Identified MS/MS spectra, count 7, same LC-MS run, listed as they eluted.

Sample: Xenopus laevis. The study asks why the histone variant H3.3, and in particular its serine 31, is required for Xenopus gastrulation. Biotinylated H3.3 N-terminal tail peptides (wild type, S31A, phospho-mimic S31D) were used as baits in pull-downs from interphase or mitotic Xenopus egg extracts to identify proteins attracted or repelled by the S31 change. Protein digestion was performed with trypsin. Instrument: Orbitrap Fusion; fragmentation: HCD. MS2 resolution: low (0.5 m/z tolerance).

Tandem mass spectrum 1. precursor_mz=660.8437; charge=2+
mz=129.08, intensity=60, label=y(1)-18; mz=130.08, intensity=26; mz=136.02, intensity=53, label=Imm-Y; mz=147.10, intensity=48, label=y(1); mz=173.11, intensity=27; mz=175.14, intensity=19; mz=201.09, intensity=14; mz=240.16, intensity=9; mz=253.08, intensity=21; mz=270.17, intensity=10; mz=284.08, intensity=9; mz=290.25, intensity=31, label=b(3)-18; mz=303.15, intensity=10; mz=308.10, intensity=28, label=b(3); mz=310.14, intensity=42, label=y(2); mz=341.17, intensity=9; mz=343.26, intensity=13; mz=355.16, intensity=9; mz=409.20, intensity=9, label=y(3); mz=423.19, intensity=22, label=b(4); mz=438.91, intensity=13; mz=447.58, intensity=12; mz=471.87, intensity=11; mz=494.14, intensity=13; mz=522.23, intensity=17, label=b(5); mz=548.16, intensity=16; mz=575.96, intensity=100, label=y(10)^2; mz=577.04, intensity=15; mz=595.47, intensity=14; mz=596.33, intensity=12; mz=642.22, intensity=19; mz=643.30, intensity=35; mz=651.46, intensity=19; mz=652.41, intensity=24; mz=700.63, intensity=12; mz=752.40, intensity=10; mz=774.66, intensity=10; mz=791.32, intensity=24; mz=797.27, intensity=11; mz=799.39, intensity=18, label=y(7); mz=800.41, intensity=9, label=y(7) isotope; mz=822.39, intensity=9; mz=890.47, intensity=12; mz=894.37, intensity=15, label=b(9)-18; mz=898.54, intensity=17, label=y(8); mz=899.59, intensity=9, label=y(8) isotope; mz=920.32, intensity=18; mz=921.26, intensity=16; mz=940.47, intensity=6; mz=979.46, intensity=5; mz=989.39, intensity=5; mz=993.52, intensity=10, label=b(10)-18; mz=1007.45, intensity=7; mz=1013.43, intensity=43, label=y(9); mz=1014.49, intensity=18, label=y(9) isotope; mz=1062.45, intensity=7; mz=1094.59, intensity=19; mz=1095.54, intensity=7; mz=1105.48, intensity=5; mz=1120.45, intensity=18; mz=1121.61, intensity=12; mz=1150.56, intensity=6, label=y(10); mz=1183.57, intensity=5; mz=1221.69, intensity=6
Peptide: GLHDVTSTTVYK
Estimated probability: 99%

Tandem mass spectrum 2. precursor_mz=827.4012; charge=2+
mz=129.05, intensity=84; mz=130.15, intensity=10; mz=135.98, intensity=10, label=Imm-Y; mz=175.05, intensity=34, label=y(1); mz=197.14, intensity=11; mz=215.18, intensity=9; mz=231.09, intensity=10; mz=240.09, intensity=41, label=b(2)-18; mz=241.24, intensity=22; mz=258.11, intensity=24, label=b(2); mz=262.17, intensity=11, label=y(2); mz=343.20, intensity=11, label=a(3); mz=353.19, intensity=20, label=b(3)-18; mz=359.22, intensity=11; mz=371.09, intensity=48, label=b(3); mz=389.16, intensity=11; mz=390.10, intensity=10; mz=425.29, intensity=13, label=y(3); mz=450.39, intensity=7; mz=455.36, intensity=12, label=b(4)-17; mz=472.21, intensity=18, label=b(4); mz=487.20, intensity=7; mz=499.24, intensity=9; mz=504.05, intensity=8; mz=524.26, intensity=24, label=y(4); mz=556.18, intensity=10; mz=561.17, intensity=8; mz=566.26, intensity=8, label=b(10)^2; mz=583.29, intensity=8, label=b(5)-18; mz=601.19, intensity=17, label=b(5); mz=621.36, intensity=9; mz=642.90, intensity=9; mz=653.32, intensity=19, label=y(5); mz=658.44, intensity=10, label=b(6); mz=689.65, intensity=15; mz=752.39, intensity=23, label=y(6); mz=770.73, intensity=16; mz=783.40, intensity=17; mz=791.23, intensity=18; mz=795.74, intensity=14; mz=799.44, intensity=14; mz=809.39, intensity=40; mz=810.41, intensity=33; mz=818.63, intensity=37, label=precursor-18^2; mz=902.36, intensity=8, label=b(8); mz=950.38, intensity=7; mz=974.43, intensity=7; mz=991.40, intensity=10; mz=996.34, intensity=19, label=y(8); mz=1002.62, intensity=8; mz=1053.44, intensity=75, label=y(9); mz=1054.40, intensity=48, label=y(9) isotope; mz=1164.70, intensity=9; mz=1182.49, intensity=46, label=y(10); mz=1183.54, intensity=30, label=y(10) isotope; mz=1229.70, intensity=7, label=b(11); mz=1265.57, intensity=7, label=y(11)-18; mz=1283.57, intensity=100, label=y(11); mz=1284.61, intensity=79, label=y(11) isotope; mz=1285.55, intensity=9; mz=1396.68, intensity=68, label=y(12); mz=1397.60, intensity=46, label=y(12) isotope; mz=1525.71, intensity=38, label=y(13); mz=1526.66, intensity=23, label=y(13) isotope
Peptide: KEITEGDEVEVYSR
Estimated probability: 99%

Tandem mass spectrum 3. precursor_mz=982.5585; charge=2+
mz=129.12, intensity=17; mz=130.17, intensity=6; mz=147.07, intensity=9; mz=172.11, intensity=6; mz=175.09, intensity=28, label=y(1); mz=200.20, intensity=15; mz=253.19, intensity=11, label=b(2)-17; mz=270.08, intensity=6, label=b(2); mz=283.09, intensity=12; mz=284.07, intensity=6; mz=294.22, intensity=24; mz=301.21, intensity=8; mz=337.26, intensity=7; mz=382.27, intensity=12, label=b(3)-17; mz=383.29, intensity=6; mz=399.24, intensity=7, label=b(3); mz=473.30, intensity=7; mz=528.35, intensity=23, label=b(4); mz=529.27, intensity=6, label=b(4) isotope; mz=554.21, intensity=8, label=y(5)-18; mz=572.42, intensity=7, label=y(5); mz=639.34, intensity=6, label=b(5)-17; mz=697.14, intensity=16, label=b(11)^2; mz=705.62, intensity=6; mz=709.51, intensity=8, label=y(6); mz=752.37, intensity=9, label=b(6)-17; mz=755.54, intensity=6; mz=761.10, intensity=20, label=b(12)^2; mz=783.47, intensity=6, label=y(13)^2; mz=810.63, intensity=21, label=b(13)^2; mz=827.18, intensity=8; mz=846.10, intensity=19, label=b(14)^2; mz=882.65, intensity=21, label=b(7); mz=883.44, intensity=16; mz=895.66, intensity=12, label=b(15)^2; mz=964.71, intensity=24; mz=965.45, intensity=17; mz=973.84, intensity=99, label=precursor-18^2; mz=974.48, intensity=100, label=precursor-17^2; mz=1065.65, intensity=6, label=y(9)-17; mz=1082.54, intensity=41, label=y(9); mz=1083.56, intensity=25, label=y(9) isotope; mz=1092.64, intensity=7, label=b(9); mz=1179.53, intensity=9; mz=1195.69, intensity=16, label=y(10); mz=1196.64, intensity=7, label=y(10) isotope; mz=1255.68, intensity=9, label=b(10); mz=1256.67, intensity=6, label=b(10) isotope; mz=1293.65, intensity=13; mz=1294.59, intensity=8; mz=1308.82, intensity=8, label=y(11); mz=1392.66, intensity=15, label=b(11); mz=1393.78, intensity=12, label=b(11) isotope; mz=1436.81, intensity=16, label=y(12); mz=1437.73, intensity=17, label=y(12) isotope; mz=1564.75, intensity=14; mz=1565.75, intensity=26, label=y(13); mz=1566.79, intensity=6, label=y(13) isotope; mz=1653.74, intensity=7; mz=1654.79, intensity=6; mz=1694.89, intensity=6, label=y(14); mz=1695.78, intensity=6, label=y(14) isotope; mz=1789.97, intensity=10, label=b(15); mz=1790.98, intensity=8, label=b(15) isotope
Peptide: LREEQLLPIYHQVAVR
Estimated probability: 99%

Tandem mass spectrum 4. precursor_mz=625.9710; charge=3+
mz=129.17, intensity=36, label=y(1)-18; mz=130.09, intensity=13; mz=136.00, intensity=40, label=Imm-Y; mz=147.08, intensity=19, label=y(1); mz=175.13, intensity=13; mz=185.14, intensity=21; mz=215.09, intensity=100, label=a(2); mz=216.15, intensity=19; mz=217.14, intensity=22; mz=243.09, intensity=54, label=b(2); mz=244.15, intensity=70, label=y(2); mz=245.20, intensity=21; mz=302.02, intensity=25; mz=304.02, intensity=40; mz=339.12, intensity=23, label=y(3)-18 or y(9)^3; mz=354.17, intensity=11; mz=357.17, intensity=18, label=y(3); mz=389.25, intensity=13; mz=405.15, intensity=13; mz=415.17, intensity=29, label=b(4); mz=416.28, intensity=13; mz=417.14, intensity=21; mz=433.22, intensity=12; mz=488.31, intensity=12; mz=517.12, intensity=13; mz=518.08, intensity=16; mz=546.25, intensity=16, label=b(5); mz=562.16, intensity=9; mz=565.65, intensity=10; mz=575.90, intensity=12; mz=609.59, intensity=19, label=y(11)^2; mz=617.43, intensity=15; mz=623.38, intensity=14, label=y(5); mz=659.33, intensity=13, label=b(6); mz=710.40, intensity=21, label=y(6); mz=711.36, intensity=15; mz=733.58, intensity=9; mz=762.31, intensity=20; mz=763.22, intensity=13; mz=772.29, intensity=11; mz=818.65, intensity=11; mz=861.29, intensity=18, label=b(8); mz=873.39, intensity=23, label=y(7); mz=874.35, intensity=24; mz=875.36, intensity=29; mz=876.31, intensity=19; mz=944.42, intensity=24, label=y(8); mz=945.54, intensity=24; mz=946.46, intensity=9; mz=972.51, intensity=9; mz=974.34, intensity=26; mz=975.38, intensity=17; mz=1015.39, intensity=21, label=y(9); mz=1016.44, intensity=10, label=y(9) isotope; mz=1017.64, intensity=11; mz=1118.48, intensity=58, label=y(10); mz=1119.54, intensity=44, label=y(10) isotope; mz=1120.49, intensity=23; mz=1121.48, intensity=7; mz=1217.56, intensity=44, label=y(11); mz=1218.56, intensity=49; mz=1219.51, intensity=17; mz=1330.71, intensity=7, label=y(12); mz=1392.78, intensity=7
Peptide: IEGDMIVCAAYSHELPK
Estimated probability: 99%

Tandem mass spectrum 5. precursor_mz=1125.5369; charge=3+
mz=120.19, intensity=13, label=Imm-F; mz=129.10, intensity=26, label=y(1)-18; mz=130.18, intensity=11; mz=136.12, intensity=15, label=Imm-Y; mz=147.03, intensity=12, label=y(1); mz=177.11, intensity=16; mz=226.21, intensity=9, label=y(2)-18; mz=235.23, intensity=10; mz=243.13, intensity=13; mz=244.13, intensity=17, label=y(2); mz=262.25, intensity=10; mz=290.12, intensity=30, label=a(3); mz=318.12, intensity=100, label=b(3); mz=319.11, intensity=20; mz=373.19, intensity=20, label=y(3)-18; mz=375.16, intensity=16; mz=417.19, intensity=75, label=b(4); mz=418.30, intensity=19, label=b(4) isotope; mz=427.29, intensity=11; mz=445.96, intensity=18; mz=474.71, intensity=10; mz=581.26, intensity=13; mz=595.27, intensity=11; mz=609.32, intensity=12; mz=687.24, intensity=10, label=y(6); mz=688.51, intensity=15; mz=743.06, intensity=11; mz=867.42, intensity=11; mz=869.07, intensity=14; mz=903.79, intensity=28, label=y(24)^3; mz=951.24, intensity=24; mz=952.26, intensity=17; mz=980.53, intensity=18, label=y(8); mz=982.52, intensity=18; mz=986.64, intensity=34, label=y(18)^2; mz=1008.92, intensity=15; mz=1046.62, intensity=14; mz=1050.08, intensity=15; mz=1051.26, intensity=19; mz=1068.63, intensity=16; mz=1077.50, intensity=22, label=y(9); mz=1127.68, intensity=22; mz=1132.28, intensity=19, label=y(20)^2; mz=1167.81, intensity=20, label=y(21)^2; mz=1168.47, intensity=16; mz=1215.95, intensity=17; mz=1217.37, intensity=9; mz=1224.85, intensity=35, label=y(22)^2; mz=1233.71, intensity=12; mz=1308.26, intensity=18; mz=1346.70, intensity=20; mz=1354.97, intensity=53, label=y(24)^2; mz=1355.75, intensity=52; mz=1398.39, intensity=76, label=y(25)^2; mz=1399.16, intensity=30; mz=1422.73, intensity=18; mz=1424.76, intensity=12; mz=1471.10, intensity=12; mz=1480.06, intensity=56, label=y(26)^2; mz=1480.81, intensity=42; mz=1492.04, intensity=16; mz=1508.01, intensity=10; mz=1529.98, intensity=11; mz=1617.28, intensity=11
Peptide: (ac)-AGFVYSPYNAYQGYGGNFGQNPHRPQAFPK
Estimated probability: 90%

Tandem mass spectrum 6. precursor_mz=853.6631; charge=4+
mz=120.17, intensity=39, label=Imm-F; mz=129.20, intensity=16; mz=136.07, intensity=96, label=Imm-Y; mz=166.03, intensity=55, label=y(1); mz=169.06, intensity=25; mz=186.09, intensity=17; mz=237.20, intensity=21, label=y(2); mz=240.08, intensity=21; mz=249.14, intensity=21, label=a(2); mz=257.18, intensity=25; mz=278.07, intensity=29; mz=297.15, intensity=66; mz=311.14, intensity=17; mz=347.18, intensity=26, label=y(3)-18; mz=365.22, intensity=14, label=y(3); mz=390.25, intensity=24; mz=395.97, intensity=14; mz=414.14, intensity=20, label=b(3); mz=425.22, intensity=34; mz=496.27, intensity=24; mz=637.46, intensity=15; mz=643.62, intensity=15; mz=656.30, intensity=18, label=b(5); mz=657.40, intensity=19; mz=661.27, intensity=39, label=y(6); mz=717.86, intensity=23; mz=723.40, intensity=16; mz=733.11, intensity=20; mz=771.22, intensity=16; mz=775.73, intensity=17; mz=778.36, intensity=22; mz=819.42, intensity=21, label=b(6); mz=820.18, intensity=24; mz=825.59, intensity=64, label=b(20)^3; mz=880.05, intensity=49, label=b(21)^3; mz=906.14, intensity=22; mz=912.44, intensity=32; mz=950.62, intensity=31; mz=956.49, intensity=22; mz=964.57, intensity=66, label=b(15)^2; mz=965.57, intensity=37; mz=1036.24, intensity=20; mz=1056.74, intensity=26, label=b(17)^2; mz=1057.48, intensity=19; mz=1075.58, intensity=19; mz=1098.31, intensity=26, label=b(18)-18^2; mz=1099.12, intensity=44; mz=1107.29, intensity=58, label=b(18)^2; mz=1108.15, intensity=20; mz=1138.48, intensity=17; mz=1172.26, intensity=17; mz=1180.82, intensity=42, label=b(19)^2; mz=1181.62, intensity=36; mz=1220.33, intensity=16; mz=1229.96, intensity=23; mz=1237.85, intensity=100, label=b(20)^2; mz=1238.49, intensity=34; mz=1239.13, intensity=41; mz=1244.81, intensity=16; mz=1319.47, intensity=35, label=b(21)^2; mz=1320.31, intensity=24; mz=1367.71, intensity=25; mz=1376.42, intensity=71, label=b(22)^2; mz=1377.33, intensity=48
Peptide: EFHLEYDKLEERPQLPSTFNYNPAQQAF
Estimated probability: 99%

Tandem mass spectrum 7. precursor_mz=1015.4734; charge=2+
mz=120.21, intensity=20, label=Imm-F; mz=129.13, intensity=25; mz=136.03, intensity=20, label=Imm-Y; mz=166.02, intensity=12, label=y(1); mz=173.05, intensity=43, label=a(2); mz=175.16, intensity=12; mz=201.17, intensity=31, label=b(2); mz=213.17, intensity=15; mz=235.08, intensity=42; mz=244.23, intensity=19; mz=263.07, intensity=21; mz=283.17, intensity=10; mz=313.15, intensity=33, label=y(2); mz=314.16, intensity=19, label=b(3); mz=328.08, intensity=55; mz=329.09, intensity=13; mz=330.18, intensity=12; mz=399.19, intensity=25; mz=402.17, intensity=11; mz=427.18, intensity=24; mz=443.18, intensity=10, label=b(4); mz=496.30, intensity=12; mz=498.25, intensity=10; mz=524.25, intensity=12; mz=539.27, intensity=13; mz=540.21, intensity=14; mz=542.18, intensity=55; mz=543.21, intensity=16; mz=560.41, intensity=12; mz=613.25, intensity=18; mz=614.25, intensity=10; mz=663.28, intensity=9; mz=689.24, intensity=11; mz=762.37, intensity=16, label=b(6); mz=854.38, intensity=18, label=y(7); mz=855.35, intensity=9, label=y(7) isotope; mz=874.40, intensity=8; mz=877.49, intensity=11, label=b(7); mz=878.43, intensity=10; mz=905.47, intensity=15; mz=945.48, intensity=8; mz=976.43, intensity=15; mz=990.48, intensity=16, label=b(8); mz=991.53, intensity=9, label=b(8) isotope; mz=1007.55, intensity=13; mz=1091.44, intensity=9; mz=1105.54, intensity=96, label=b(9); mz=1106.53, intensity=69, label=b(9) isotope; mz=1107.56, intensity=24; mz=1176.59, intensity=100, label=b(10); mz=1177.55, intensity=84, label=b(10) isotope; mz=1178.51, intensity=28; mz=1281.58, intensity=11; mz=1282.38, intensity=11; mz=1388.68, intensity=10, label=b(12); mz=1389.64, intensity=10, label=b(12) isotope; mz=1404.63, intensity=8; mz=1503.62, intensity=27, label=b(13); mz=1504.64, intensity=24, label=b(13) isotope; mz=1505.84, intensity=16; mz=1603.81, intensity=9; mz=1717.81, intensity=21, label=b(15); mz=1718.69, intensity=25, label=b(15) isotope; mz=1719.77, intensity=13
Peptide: SIIEYRDLDAPDDVDFF
Estimated probability: 99%